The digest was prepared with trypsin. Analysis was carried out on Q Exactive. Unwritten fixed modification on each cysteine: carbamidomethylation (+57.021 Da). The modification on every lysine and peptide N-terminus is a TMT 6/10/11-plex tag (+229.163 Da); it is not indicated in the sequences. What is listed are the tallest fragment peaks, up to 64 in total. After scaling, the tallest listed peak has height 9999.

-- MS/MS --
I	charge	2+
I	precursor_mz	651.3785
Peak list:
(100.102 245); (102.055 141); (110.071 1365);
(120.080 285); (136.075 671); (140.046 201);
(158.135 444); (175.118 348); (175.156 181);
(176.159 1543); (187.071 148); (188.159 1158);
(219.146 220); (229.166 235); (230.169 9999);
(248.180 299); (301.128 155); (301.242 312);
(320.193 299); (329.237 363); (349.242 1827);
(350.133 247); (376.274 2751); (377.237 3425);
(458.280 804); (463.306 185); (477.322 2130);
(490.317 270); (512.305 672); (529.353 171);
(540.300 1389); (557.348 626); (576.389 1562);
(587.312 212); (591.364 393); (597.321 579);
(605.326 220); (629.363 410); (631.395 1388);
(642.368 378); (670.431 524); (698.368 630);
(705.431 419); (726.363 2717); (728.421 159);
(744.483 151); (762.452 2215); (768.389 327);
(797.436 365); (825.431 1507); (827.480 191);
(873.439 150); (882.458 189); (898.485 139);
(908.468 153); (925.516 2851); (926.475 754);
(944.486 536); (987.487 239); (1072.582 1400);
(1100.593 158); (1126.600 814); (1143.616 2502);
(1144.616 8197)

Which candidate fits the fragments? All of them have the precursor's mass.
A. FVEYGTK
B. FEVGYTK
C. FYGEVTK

Answer: C

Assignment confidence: very strong
Annotation: immonium E = 102.055 | immonium F = 120.080 | immonium Y = 136.075 | internal GE = 187.071 | tag ion = 230.169 | a(1) = 349.242 | internal YGE = 350.133 | y(1) = 376.274 | b(1) = 377.237 | y(2) = 477.322 | a(2) = 512.305 | b(2) = 540.300 | y(3) = 576.389 | b(3) = 597.321 | precursor-H2O^2 = 642.368 | a(4) = 698.368 | y(4) = 705.431 | b(4) = 726.363 | y(5) = 762.452 | a(5) = 797.436 | b(5) = 825.431 | a(6) = 898.485 | b(6)-H2O = 908.468 | y(6) = 925.516 | b(6) = 926.475